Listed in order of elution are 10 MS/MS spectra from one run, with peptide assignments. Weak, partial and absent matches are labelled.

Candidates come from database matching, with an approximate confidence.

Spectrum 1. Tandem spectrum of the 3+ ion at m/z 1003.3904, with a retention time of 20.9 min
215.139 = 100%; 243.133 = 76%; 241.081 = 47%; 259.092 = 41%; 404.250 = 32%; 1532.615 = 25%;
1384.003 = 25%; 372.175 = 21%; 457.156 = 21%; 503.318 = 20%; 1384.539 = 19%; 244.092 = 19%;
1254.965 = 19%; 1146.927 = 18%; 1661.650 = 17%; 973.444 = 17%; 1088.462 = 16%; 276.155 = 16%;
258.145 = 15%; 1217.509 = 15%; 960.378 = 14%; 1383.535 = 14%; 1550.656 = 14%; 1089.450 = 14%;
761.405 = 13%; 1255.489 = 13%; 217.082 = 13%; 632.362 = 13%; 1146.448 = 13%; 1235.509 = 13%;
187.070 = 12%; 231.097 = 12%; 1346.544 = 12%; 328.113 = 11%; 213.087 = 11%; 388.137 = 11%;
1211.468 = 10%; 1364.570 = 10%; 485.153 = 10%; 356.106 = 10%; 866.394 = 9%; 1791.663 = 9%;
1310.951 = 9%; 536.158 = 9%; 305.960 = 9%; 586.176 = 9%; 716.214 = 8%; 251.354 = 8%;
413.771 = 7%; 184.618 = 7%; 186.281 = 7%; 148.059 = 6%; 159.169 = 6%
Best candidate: no peptide assigned

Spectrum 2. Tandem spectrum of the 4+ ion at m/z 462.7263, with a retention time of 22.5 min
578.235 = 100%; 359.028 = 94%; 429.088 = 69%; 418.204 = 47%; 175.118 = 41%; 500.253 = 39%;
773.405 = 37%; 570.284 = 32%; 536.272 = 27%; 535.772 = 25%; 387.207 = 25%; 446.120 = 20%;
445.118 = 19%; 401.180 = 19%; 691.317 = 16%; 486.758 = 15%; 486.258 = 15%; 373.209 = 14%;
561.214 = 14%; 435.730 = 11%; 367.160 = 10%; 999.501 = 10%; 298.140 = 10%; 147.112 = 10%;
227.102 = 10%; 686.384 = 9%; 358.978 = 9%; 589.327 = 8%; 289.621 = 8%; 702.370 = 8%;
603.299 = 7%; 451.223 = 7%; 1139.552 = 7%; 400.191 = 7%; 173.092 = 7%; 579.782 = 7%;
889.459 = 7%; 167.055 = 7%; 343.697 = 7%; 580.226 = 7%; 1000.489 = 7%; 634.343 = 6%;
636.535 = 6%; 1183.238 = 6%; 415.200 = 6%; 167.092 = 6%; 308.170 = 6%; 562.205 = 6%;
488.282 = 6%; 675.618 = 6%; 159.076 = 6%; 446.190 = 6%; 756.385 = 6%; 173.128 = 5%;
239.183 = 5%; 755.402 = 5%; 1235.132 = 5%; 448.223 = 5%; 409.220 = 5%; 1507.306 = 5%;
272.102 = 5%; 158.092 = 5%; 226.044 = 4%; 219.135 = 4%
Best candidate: LGHIH[Carbamidomethyl]SAPEASLC[Carbamidomethyl]QDR
How sure: very low, 30%
Not ruled out: [Carbamidomethyl]-LGHIHSAPEASLC[Carbamidomethyl]QDR - very low, 25%; LGH[Carbamidomethyl]IHSAPEASLC[Carbamidomethyl]QDR - very low, 20%
The site of the modification is ambiguous.
What each peak is for the leading candidate: 158.092 (y1-NH3), 159.076 (int SA), 175.118 (y1), 227.102 (int PE), 289.621 (y4++), 298.140 (int APE), 308.170 (b3), 387.207 (b7++), 400.191 (y3-H2O), 401.180 (y3-NH3), 418.204 (y3), 435.730 (b8++), 500.253 (b9++), 535.772 (b10++), 536.272 (b10++ iso1), 561.214 (y4-NH3), 570.284 (b11-H2O++), 578.235 (y4), 691.317 (y5), 702.370 (b6), 773.405 (b7), 999.501 (b9), 1139.552 (b11-H2O)

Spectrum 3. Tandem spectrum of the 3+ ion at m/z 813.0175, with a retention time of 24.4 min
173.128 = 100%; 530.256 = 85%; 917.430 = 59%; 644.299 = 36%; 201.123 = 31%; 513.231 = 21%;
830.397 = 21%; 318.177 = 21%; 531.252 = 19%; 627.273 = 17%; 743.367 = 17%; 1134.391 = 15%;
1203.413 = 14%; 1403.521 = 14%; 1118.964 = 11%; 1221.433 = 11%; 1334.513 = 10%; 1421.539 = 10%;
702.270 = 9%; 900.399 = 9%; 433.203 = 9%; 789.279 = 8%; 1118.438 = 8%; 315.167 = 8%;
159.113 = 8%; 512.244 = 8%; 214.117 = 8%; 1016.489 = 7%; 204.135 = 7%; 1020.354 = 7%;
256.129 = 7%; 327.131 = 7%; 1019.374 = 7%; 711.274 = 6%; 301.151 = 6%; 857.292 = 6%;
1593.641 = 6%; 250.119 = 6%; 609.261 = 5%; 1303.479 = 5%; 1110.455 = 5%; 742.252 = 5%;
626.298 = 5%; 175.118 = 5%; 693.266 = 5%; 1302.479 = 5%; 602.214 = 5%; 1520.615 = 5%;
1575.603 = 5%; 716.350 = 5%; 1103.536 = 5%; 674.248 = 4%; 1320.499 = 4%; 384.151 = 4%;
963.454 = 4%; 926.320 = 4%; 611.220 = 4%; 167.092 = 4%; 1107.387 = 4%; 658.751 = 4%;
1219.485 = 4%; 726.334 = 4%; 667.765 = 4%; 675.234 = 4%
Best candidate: TVNYDSH[Carbamidomethyl]DETDSVSSVNPDNGK
How sure: low, 50%
Not ruled out: TVNYDSHDE[Carbamidomethyl]TDSVSSVNPDNGK - very low, 10%; TVNYDSHD[Carbamidomethyl]ETDSVSSVNPDNGK - very low, 5%; TVNYD[Carbamidomethyl]SHDETDSVSSVNPDNGK - very low, 5%
The site of the modification is ambiguous.
What each peak is for the leading candidate: 173.128 (a2), 201.123 (b2), 204.135 (y2), 214.117 (int VN), 301.151 (y3-NH3), 315.167 (b3), 318.177 (y3), 327.131 (int NPD), 384.151 (int PDNG), 433.203 (y4), 512.244 (y5-H2O), 513.231 (y5-NH3), 530.256 (y5), 627.273 (y6-NH3), 644.299 (y6), 658.751 (b11-H2O++), 667.765 (b11++), 702.270 (b12-H2O++), 711.274 (b12++), 726.334 (y7-NH3), 743.367 (y7), 830.397 (y8), 900.399 (y9-NH3), 917.430 (y9), 1016.489 (y10), 1103.536 (y11), 1110.455 (y20-NH3++), 1118.438 (b9), 1118.964 (y20++), 1219.485 (b10), 1334.513 (b11), 1403.521 (b12-H2O), 1421.539 (b12), 1520.615 (b13)

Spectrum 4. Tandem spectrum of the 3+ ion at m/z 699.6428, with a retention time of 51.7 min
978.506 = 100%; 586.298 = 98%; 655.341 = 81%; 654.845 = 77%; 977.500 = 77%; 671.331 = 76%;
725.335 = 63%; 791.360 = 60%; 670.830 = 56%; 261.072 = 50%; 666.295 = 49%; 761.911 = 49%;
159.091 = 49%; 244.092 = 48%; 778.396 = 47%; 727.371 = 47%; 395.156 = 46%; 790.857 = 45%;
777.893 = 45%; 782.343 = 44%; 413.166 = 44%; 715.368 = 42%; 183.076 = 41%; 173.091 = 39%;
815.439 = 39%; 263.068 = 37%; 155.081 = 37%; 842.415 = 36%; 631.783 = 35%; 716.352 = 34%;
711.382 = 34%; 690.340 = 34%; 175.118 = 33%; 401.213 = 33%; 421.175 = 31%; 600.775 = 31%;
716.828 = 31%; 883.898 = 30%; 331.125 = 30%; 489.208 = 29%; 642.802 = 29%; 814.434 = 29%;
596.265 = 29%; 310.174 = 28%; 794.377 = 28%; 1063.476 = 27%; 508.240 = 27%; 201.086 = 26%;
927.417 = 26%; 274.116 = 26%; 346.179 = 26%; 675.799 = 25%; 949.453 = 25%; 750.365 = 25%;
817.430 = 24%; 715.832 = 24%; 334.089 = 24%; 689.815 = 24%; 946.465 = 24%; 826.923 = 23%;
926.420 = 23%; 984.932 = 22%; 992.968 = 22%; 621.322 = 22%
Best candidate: GADSWMAVESHAAEHQASVN
How sure: fairly high, 90%
What each peak is: 159.091 (immonium W), 244.092 (b3), 331.125 (b4), 631.783 (y12-NH3++), 689.815 (y13++), 716.828 (y14-NH3++), 725.335 (y14++), 782.343 (y15-NH3++), 790.857 (y15++), 791.360 (y15++ iso1), 883.898 (y16++), 926.420 (y9), 927.417 (y17++), 984.932 (y18++), 1063.476 (y10)

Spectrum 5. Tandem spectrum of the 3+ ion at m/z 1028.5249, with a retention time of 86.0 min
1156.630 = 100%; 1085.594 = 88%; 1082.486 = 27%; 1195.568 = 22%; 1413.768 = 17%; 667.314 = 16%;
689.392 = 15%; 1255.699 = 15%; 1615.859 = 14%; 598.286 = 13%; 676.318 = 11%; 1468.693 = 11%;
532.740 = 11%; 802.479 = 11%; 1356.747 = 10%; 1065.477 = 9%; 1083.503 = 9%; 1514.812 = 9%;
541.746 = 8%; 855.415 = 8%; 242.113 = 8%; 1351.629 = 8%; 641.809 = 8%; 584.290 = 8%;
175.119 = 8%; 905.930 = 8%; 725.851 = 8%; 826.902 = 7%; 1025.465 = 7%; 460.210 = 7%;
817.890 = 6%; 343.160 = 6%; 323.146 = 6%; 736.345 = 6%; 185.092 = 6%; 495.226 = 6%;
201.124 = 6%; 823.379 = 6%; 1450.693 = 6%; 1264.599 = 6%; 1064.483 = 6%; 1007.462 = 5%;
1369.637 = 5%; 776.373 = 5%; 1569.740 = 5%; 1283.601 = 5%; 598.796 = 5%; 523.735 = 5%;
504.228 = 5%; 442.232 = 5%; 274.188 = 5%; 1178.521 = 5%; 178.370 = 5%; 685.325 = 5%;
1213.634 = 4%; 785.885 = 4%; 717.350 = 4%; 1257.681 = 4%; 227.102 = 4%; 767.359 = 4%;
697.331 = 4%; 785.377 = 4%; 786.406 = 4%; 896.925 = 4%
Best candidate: [Carbamidomethyl]-QHPTGSASTTGISSVTTGTVAGPEITQSVVR
How sure: low, 55%
Not ruled out: QH[Carbamidomethyl]PTGSASTTGISSVTTGTVAGPEITQSVVR - very low, 20%
The site of the modification is ambiguous.
What each peak is for the leading candidate: 175.119 (y1), 201.124 (int IS), 227.102 (int PE), 274.188 (y2), 323.146 (b2), 343.160 (int PTGS), 532.740 (b11-H2O++), 541.746 (b11++), 598.286 (b12++), 641.809 (b13++), 676.318 (b14-H2O++), 685.325 (b14++), 689.392 (y6), 725.851 (b15-H2O++), 736.345 (b7), 776.373 (b16-H2O++), 785.377 (b16++), 785.885 (b16++ iso1), 802.479 (y7), 823.379 (b8), 826.902 (b17-H2O++), 855.415 (b18-H2O++), 905.930 (b19-H2O++), 1007.462 (b10-H2O), 1025.465 (b10), 1064.483 (b11-H2O), 1082.486 (b11), 1085.594 (y10), 1156.630 (y11), 1195.568 (b12), 1255.699 (y12), 1264.599 (b13-H2O), 1351.629 (b14-H2O), 1356.747 (y13), 1369.637 (b14), 1413.768 (y14), 1450.693 (b15-H2O), 1468.693 (b15), 1514.812 (y15), 1569.740 (b16), 1615.859 (y16)

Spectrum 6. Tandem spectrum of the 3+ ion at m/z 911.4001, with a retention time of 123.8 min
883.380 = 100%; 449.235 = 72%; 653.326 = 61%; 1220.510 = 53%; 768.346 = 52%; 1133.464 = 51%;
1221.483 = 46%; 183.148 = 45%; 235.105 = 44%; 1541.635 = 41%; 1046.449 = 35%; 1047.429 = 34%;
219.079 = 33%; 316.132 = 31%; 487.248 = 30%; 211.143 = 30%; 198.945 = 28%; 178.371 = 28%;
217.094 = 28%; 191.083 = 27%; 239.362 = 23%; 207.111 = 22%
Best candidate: SMPLSGFGNSNVSSFSSYDDGFSSQK
How sure: fairly high, 90%
What each peak is: 183.148 (int PL-CO), 191.083 (a2), 207.111 (int SF-CO), 211.143 (int PL), 219.079 (b2), 235.105 (int SF), 316.132 (b3), 449.235 (y4), 653.326 (y6), 768.346 (y7), 883.380 (y8), 1046.449 (y9), 1133.464 (y10), 1220.510 (y11), 1541.635 (y14)

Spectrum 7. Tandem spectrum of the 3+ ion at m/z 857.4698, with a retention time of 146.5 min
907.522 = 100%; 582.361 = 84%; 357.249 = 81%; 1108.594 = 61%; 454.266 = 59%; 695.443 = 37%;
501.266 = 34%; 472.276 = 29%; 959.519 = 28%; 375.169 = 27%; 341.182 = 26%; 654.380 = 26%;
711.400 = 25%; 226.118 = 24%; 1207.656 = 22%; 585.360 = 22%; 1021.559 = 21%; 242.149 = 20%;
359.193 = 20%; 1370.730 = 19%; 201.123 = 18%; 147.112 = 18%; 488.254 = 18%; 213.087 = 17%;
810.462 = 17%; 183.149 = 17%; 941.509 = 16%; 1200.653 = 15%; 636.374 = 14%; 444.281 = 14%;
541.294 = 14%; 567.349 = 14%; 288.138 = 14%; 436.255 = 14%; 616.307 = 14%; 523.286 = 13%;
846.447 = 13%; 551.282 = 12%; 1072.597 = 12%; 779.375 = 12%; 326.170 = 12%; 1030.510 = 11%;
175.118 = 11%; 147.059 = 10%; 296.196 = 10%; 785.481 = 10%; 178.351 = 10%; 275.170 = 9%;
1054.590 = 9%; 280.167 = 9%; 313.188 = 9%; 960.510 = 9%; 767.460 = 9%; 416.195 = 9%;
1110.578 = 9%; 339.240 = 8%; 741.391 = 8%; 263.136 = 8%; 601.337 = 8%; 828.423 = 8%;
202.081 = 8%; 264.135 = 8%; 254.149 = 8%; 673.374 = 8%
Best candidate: not identified

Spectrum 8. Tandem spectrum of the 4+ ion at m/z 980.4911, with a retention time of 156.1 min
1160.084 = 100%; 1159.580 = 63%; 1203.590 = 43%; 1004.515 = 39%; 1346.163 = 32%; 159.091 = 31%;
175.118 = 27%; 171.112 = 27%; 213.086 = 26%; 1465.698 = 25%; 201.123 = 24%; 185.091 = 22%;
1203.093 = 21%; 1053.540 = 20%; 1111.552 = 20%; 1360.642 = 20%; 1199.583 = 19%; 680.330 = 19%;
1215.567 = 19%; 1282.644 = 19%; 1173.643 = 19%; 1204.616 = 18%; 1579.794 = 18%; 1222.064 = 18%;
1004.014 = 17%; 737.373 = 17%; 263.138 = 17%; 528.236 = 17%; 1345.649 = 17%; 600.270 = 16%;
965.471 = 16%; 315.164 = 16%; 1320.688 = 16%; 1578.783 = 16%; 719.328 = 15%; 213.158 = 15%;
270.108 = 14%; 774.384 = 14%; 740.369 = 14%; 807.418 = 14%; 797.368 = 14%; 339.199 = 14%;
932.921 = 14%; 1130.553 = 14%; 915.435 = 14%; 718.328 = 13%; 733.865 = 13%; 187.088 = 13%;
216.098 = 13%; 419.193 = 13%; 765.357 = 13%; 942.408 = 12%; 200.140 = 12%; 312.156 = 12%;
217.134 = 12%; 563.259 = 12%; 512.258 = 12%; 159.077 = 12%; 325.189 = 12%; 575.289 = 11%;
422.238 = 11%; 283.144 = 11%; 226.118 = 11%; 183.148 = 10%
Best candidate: AVEN[Deamidated]GPDLSVFVGDLSPDVTDVLLHETFSDRYPSVK
How sure: medium, 65%
Not ruled out: AVENGPDLSVFVGDLSPDVTDVLLHETFSDRYPSVK isolated at M+1 - very low, 10%
The extra dalton could be deamidation or an isotope peak.
What each peak is for the leading candidate: 171.112 (b2), 270.108 (int N[Deamidated]GP), 312.156 (int PDV), 419.193 (int FVGD), 797.368 (b8), 965.471 (b10-H2O), 1004.014 (y17++), 1004.515 (y17++ iso1), 1053.540 (y18++), 1130.553 (b11), 1159.580 (y20++), 1160.084 (y20++ iso1), 1199.583 (y10), 1203.093 (y21++), 1203.590 (y21++ iso1), 1345.649 (y24++), 1360.642 (b26++), 1465.698 (y12), 1578.783 (y13), 1579.794 (y13 iso1)

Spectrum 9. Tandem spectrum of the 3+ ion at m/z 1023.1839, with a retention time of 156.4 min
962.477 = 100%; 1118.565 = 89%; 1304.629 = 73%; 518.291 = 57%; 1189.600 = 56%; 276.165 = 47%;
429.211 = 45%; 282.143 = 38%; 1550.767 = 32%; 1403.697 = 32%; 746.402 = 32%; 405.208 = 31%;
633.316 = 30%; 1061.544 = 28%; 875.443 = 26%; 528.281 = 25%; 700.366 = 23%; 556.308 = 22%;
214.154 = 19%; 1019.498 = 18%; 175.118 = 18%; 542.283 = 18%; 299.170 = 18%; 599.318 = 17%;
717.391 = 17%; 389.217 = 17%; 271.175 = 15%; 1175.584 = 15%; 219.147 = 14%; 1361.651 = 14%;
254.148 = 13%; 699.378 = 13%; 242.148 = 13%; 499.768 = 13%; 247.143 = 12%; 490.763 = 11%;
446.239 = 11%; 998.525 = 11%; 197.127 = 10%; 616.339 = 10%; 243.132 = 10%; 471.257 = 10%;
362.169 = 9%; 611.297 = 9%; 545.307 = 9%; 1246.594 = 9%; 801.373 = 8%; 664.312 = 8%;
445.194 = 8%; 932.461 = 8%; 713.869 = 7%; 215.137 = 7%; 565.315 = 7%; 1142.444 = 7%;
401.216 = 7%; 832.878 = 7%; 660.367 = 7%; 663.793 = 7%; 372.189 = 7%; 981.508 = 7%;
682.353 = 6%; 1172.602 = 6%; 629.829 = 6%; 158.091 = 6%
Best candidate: [Carbamidomethyl]-QLFVATPTTIEC[Carbamidomethyl]VFVDAGVSEIDIETR
How sure: very low, 25%
What each peak is: 158.091 (a1), 175.118 (y1), 197.127 (int TI-H2O), 215.137 (int TI), 219.147 (int FV-CO), 243.132 (int IE), 247.143 (int FV), 271.175 (a2), 276.165 (y2), 282.143 (b2-NH3), 299.170 (b2), 362.169 (int FVD), 405.208 (y3), 429.211 (b3-NH3), 445.194 (int SEID), 446.239 (b3), 518.291 (y4), 528.281 (b4-NH3), 542.283 (int PTTIE), 545.307 (b4), 599.318 (b5-NH3), 616.339 (b5), 633.316 (y5), 699.378 (b6-H2O), 700.366 (b6-NH3), 717.391 (b6), 746.402 (y6), 875.443 (y7), 962.477 (y8), 998.525 (b9-H2O), 1061.544 (y9), 1118.565 (y10), 1189.600 (y11), 1304.629 (y12), 1403.697 (y13), 1550.767 (y14)

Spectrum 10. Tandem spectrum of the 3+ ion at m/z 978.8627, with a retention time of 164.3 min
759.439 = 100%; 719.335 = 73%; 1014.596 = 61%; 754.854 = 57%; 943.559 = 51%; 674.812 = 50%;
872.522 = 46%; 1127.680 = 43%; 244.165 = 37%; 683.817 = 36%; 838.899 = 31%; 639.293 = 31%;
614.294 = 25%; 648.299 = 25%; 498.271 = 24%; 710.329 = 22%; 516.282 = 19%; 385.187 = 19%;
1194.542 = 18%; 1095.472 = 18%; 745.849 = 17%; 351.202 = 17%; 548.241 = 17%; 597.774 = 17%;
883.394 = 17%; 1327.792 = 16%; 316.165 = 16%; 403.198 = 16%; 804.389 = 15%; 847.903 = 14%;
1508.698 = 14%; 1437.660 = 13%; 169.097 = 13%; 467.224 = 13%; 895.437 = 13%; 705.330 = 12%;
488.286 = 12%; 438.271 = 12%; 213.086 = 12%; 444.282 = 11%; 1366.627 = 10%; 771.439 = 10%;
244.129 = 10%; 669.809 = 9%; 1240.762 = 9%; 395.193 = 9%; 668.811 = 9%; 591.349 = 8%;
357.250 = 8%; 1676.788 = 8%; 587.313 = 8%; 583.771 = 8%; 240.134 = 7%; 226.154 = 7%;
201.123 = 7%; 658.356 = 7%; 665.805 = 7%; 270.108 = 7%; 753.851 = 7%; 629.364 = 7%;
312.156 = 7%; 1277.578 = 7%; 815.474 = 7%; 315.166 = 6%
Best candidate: TDLHFPD[Carbamidomethyl]PDVTAAAVSILAALPAFSLPK
How sure: medium, 70%
What each peak is: 169.097 (int PA), 201.123 (int VT), 213.086 (int PD), 226.154 (y2-H2O), 244.129 (int TAA), 244.165 (y2), 270.108 (int PD[Carbamidomethyl]), 312.156 (b3-H2O), 315.166 (int TAAA), 316.165 (int PAF), 357.250 (y3), 403.198 (int PAFS), 444.282 (y4), 467.224 (b4), 516.282 (int PAFSL), 548.241 (b9++), 591.349 (y5), 597.774 (b10++), 614.294 (b5), 639.293 (b11-H2O++), 648.299 (b11++), 674.812 (b12-H2O++), 683.817 (b12++), 710.329 (b13-H2O++), 719.335 (b13++), 745.849 (b14-H2O++), 754.854 (b14++), 759.439 (y7), 804.389 (b15++), 838.899 (b16-H2O++), 847.903 (b16++), 872.522 (y8), 883.394 (b7), 895.437 (b17-H2O++), 943.559 (y9), 1014.596 (y10), 1095.472 (b9), 1127.680 (y11), 1194.542 (b10), 1240.762 (y12), 1277.578 (b11-H2O), 1327.792 (y13), 1366.627 (b12), 1437.660 (b13), 1508.698 (b14), 1676.788 (b16-H2O)

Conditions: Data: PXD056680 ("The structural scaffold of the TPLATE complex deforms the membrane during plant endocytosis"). The sample derives from Arabidopsis thaliana. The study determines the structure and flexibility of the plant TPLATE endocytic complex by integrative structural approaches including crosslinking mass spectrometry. Protein cleavage by trypsin.